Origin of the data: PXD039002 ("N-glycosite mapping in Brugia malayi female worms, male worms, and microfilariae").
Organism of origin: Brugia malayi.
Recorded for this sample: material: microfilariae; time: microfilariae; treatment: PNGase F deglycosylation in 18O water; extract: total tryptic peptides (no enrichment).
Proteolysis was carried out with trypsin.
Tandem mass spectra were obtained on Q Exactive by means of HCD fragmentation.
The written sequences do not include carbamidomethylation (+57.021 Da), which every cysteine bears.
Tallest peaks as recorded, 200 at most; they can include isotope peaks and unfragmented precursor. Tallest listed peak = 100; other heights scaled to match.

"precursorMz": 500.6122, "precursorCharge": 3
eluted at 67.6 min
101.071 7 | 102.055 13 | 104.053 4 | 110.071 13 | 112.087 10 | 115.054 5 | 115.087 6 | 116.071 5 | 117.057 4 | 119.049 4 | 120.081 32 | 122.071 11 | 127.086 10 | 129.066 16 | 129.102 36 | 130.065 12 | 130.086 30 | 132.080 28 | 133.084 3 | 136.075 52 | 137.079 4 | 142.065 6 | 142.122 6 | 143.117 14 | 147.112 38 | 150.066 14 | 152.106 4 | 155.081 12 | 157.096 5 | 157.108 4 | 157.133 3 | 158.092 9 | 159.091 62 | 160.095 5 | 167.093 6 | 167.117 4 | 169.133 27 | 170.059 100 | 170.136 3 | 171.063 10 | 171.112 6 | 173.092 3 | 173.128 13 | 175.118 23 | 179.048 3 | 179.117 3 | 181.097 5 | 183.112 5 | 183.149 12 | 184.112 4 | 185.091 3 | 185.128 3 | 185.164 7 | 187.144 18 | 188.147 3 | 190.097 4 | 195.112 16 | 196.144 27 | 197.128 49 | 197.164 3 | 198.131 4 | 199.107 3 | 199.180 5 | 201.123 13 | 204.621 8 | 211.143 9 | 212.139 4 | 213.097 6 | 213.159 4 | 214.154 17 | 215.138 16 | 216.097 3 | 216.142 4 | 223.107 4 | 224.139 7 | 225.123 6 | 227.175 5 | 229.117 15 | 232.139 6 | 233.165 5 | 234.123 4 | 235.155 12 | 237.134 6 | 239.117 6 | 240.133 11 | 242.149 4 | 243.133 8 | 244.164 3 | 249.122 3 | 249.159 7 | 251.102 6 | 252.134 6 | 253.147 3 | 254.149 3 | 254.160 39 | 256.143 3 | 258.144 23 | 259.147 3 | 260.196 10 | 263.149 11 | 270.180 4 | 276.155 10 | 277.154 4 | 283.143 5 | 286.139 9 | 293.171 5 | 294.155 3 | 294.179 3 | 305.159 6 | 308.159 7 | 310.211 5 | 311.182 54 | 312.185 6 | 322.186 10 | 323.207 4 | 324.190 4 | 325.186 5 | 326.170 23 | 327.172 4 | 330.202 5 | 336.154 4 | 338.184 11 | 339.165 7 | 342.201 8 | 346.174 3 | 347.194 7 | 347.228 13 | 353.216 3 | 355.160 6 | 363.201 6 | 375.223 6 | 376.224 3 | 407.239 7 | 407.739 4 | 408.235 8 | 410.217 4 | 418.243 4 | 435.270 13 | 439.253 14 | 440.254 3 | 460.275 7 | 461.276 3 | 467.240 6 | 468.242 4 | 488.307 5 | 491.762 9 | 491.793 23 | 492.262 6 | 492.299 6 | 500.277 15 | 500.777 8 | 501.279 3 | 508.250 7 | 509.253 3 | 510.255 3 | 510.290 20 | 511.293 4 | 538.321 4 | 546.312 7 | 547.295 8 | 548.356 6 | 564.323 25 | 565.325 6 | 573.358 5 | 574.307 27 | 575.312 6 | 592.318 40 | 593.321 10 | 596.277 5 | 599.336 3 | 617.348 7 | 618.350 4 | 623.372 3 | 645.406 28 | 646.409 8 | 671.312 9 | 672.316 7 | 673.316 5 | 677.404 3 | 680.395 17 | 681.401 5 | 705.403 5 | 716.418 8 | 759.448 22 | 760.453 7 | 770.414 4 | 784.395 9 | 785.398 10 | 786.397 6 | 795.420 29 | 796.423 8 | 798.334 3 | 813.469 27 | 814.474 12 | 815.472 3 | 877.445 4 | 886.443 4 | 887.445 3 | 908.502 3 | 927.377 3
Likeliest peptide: RPGPPSIDGLYSLK, probability 99%
Modifications: none
Elemental formula: C68H110N18O20
Calculated monoisotopic mass: 1498.8144 Da
Error: +0.3 ppm
Intensity explained: 28%
Backbone bonds with an ion: 12 of 13
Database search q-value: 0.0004
Source protein: BMA-RSP-4 (bma-rsp-4, A0A0H5RZN0)
Protein positions: 4-17
Observed mass: 1498.815 Da
Residues the ladder does not order: R1-P2
Ion assignments:
| m/z | ion |
|---|---|
| 147.112 | y1 |
| 260.196 | y2 |
| 347.228 | y3 |
| 510.290 | y4 |
| 623.372 | y5 |
| 680.395 | y6 |
| 795.420 | y7 |
| 908.502 | y8 |
| 254.160 | b2 |
| 311.182 | b3 |
| 408.235 | b4 |
| 204.621 | b4++ |
| 253.147 | b5++ |
| 592.318 | b6 |
| 705.403 | b7 |
| 877.445 | b9 |
| 129.102 | y1-H2O |
| 130.086 | y1-NH3 |
| 330.202 | y3-NH3 |
| 237.134 | b2-NH3 |
| 293.171 | b3-H2O |
| 294.155 | b3-NH3 |
| 574.307 | b6-H2O |
| 564.323 | a6 |
| 677.404 | a7 |
| 252.134 | internal-PGP |
| 286.139 | internal-IDG |
| 339.165 | internal-GPPS |
| 510.255 | internal-PPSID |
| 112.087 | imm(R-NH3) |
| 136.075 | imm(Y) |
| 137.079 | imm(Y) 13C |
| 312.185 | b3 13C |
| 511.293 | y4 13C |
| 565.325 | a6 13C |
| 575.312 | b6-H2O 13C |
| 593.321 | b6 13C |
| 681.401 | y6 13C |
| 796.423 | y7 13C |
Apparently also in the isolation window: QINPILFR (2+), giving y1 175.118, b2 242.149, y2 322.186, y3 435.270, y4 548.356, y5 645.406, y6 759.448